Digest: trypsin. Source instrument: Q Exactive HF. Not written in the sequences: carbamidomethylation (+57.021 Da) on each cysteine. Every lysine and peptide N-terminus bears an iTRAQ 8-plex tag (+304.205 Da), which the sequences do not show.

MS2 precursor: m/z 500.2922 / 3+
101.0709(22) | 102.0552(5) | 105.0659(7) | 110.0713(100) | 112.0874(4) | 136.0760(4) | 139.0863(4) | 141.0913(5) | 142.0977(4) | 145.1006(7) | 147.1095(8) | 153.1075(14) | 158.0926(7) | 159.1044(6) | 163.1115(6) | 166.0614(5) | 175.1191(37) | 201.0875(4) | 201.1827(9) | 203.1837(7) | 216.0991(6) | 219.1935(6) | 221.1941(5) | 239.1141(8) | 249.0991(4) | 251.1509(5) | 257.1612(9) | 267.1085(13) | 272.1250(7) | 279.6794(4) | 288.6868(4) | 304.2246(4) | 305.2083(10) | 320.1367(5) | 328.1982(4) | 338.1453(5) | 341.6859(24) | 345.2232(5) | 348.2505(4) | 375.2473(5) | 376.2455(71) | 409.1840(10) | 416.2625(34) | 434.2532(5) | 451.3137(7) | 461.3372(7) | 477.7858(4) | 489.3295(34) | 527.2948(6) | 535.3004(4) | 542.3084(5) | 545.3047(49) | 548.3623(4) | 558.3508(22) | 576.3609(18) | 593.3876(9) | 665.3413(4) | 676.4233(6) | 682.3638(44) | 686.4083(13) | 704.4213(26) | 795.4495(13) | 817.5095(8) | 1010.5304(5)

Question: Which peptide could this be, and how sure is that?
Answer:
- ALSQIHEAAVR [99%]

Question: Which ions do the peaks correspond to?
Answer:
101.0709 imm(Q)
102.0552 imm(E)
110.0713 imm(H)
112.0874 imm(R-NH3)
158.0926 y1-NH3
175.1191 y1
201.0875 int EA
216.0991 int SQ
239.1141 int HE-CO
249.0991 int HE-H2O
251.1509 int IH
257.1612 y2-NH3
267.1085 int HE
272.1250 int EAA
320.1367 int HEA-H2O
328.1982 y3-NH3
338.1453 int HEA
341.6859 y6(2+)
345.2232 y3
348.2505 a1
376.2455 b1
409.1840 int HEAA
416.2625 y4
461.3372 a2
477.7858 b6(2+)
489.3295 b2
527.2948 y5-H2O
542.3084 b7(2+)
545.3047 y5
548.3623 a3
558.3508 b3-H2O
576.3609 b3
665.3413 y6-NH3
682.3638 y6
686.4083 b4-H2O
704.4213 b4
795.4495 y7
817.5095 b5
1010.5304 y9

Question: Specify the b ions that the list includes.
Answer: b1, b2, b3, b4, b5, b6 and b7.